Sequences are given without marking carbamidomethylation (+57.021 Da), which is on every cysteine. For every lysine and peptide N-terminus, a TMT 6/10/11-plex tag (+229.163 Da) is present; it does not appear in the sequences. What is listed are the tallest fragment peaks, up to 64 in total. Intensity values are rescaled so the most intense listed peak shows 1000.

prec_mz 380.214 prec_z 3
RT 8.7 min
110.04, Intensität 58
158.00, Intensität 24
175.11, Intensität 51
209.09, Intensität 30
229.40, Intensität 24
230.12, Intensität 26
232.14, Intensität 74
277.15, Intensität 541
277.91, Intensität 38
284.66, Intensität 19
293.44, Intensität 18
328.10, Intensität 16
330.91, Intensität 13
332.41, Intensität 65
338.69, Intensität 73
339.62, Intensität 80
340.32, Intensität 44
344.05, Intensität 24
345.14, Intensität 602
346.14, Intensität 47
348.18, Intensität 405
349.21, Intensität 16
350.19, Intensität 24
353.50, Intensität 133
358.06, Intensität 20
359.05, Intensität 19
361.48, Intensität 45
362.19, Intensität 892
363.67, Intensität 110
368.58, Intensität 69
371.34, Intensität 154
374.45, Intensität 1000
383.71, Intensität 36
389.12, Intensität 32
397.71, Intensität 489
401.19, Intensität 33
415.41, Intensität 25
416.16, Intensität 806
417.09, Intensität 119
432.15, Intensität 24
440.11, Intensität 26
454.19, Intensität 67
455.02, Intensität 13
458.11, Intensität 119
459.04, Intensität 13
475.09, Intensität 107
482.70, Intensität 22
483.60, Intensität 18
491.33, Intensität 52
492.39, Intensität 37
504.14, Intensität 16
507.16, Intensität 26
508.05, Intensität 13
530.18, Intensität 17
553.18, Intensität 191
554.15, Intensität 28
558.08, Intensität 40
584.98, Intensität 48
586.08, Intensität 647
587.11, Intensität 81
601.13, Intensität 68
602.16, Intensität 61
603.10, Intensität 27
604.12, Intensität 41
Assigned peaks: 175.11 y1, 232.14 y2, 345.14 y3, 416.16 y4, 553.18 y5, 277.15 y5^2, 344.05 b1, 401.19 b2, 458.11 b3, 586.08 b4, 362.19 b5^2, 397.71 b6^2, 454.19 b7^2, 482.70 b8^2, 158.00 y1-NH3, 440.11 b3-H2O, 353.50 b5-H2O^2 or b5-NH3^2, 374.45 p-H2O^3, 110.04 H immonium, 417.09 y4 13C, 459.04 b3 13C, 554.15 y5 13C, 587.11 b4 13C
Candidate sequences:
1) NGGQHAIGR - 0.99
PTMs: only the fixed ones
Calculated mass: 1137.6206 Da
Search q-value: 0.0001
Protein: Isoform 2 of WAS/WASL-interacting protein family member 3 (Wipf3, P0C7L0-2)
Position in protein: 410-418
Protein's organism: Mus musculus
Neutral mass: 1137.620 Da
Residues whose order the peaks leave open: none

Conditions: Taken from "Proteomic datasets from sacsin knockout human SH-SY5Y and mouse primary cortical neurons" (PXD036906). The sample was taken from Mus musculus. Digestion enzyme: trypsin. Fragmentation method: CID. Fragment m/z values are accurate only to about 0.5.